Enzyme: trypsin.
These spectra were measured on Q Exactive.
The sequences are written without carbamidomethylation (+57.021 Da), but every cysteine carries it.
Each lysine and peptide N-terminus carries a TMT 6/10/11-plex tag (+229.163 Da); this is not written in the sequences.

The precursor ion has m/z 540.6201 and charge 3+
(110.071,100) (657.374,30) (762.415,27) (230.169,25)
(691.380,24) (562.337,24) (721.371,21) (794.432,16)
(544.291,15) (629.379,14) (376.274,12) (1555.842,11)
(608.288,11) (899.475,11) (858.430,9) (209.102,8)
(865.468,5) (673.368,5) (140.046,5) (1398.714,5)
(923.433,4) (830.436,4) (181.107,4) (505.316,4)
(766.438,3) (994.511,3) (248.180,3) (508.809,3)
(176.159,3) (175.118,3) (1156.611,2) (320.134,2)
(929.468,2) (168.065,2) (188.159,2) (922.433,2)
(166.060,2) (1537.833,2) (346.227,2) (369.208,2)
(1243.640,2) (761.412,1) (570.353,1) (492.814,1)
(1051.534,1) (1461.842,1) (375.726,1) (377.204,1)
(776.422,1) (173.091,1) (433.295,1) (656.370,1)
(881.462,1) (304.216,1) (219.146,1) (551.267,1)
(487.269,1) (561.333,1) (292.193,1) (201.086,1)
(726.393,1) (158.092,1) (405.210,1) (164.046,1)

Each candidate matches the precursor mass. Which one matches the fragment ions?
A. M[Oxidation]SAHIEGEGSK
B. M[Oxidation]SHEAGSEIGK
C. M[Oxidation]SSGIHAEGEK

C (M[Oxidation]SSGIHAEGEK). Number of matched b and y ions: 4 for A, 5 for B and 14 for C.

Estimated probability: 99%
Peak annotations:
- 110.071: immonium H
- 173.091: int. AE-CO
- 181.107: int. HA-CO
- 201.086: int. AE
- 209.102: int. HA
- 230.169: whole tag
- 376.274: y1
- 377.204: b1
- 487.269: b3-CH4SO
- 505.316: y2
- 544.291: b4-CH4SO
- 551.267: b3
- 562.337: y3
- 608.288: b4
- 657.374: b5-CH4SO
- 673.368: y4-H2O
- 691.380: y4
- 721.371: b5
- 762.415: y5
- 794.432: b6-CH4SO
- 830.436: a6
- 858.430: b6
- 865.468: b7-CH4SO
- 881.462: y6-H2O
- 899.475: y6
- 929.468: b7
- 994.511: b8-CH4SO
- 1051.534: b9-CH4SO
- 1156.611: y9
- 1243.640: y10